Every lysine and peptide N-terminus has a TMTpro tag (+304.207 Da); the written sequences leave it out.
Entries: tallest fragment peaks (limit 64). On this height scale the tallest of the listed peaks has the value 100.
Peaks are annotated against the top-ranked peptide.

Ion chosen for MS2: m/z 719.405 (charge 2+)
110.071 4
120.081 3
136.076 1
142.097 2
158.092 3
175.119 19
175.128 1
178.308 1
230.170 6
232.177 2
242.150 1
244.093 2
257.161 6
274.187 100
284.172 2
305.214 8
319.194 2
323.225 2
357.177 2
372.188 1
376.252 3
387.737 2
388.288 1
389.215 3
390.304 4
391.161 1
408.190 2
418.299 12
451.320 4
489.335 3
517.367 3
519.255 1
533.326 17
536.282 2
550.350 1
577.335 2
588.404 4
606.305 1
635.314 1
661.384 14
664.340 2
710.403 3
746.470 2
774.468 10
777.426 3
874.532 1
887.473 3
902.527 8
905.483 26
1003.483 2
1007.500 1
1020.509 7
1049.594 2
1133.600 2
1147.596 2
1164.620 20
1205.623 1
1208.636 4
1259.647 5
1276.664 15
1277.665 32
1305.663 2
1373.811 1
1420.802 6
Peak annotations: {"175.119": "y1 +R", "274.187": "y2 +V", "389.215": "y3 +D", "536.282": "y4 +F", "664.340": "y5 +Q", "777.426": "y6 +L", "905.483": "y7 +Q", "1020.509": "y8 +D", "418.299": "b1 +L", "533.326": "b2 +D", "661.384": "b3 +Q", "774.468": "b4 +L", "902.527": "b5 +Q", "1049.594": "b6 +F", "1164.620": "b7 +D", "158.092": "y1-NH3", "257.161": "y2-NH3", "372.188": "y3-NH3", "519.255": "y4-NH3", "887.473": "y7-H2O", "1003.483": "y8-NH3", "1147.596": "b7-NH3", "390.304": "a1", "746.470": "a4", "874.532": "a5", "710.403": "parent-H2O(2+)", "242.150": "int. QL", "244.093": "int. DQ", "357.177": "int. DQL", "391.161": "int. QFD", "120.081": "immonium F", "305.214": "whole tag"}
Proposed sequence: LDQLQFDVR (confidence 99%)
Intensity explained: 71%
Backbone bonds with an ion: 8 of 8
Protein's organism: Mus musculus

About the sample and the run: The sample material stems from Mus musculus. Proteins were proteolysed with trypsin. The instrument was Orbitrap Fusion Lumos.